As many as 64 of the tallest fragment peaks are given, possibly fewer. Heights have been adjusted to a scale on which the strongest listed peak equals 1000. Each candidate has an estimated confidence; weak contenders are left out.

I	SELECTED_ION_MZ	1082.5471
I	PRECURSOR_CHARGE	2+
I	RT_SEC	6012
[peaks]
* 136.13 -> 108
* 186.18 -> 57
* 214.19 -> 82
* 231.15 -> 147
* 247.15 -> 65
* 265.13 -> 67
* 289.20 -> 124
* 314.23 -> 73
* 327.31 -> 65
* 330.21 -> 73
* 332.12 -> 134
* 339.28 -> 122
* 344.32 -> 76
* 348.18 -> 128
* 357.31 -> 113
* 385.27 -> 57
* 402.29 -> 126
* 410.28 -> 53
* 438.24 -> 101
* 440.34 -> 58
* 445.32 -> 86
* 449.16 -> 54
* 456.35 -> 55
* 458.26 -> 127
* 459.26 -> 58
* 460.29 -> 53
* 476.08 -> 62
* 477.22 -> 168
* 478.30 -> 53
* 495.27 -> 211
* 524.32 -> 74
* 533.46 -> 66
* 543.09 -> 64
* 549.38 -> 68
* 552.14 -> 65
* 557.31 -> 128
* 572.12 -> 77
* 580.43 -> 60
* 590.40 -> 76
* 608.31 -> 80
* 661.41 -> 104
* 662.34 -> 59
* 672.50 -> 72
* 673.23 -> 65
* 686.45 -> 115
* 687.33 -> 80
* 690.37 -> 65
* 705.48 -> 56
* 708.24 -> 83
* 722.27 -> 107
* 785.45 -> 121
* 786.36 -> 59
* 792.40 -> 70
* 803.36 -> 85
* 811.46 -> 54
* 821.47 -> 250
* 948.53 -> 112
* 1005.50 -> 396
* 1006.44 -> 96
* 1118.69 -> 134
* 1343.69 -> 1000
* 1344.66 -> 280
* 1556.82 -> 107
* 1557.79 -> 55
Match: YTTEINVPQIGGVMQMLGGR (very high)
PTMs: none
Monoisotopic mass: 2163.0816 Da
Intensity explained: 61%
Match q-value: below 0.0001
Observed mass: 2163.080 Da
Residues the ladder does not order: Y1-T2, T3-E4, N6-V7, P8-Q9, G12-V13, G18-R20
Annotated peaks: y3+ 289.20, y4+ 402.29, y5+ 533.46, y6+ 661.41, y7+ 792.40, y9+ 948.53, y10+ 1005.50, y11+ 1118.69, y13+ 1343.69, y13++ 672.50, y15+ 1556.82, b2+ 265.13, b4+ 495.27, b5+ 608.31, b7+ 821.47, y2-H2O+ 214.19, y4-NH3+ 385.27, b2-H2O+ 247.15, b3-H2O+ 348.18, b4-H2O+ 477.22, b5-H2O+ 590.40, b6-NH3+ 705.48, b7-H2O+ 803.36, a5+ 580.43, b6+ or y14++ 722.27, b4-H2O+ iso1 478.30, y6+ iso1 662.34, y10+ iso1 1006.44, y13+ iso1 1344.66, y15+ iso1 1557.79

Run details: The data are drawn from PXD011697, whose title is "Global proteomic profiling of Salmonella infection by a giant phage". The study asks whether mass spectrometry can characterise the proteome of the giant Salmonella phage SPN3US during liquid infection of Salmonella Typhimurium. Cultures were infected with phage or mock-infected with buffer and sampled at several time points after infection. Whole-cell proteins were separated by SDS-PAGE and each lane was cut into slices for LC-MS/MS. Experimental condition: organism: Salmonella enterica serovar Typhimurium; material: cells; medium: M9CA medium with glucose. The sample was digested using trypsin. Measured on Orbitrap Fusion Lumos. Fragment m/z values are accurate only to about 0.5.